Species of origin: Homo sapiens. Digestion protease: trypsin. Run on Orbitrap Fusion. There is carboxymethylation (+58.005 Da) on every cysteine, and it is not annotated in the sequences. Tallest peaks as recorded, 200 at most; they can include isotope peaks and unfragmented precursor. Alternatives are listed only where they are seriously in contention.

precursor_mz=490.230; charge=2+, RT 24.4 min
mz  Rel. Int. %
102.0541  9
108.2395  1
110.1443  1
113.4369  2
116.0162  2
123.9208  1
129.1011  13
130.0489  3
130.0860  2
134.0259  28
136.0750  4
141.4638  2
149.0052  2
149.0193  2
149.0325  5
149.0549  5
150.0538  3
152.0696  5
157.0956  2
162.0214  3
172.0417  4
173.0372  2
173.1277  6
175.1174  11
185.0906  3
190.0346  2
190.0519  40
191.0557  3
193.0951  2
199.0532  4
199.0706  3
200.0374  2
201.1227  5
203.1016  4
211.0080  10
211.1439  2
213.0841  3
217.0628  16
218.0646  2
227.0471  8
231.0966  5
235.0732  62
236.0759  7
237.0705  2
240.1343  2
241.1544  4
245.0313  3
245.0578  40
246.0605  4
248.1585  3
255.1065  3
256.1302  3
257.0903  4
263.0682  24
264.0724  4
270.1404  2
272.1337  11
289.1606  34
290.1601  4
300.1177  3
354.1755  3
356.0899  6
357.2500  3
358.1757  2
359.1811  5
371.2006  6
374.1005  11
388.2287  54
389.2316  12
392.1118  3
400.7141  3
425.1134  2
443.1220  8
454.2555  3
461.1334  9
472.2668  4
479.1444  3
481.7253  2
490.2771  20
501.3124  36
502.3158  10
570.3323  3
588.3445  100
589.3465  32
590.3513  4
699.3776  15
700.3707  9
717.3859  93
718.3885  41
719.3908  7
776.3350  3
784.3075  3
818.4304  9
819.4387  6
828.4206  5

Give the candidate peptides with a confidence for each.
CTESLVNR
Est. probability: 99%
Also possible: none close

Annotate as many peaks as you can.
175.12 (y1), 289.16 (y2), 388.23 (y3), 501.31 (y4), 588.34 (y5), 717.39 (y6), 818.43 (y7), 263.07 (b2), 392.11 (b3), 479.14 (b4), 272.13 (y2-NH3), 371.20 (y3-NH3), 570.33 (y5-H2O), 699.38 (y6-H2O), 400.71 (y7-H2O++), 245.06 (b2-H2O), 374.10 (b3-H2O), 461.13 (b4-H2O), 134.03 (a1), 235.07 (a2), 173.13 (SL-CO internal), 201.12 (SL internal), 203.10 (TE-CO internal), 213.08 (TE-H2O internal), 231.10 (TE internal), 102.05 (imm(E)), 236.08 (a2 M+1), 246.06 (b2-H2O M+1), 264.07 (b2 M+1), 389.23 (y3 M+1), 502.32 (y4 M+1), 589.35 (y5 M+1), 590.35 (y5 M+2), 718.39 (y6 M+1), 719.39 (y6 M+2), 819.44 (y7 M+1)

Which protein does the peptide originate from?
Albumin (ALB, P02768), residues 501 to 508 (not unique: other genes encoding it, 1).